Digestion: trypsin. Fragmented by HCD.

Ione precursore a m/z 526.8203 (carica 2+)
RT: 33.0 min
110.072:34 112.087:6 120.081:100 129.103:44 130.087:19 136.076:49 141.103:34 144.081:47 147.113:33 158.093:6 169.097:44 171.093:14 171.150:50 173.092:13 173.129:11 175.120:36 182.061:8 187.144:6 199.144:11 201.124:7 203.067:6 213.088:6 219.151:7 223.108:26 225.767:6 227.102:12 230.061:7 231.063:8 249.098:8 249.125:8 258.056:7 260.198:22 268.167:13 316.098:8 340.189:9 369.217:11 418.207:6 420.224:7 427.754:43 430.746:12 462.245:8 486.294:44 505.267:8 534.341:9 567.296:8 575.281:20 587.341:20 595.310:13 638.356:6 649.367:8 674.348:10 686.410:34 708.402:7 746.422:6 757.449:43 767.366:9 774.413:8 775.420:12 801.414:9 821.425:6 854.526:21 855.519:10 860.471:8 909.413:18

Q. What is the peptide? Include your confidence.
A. VVPAVTPEIK (confidence 99%)

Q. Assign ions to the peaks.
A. 171.15 (a2); 486.29 (y4); 129.10 (y1-18); 427.75 (y8^2); 757.45 (y7); 686.41 (y6); 147.11 (y1); 260.20 (y2); 587.34 (y5); 130.09 (y1-17); 595.31 (internal PAVTPE); 268.17 (internal VPA); 369.22 (internal PAVT); 199.14 (b2); 340.19 (internal PEI)

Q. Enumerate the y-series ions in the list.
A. y1, y2, y4, y5, y6, y7 and y8.

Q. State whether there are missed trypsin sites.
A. None present.

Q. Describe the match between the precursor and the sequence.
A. The error is -1.6 ppm, given a calculated m/z of 526.8211.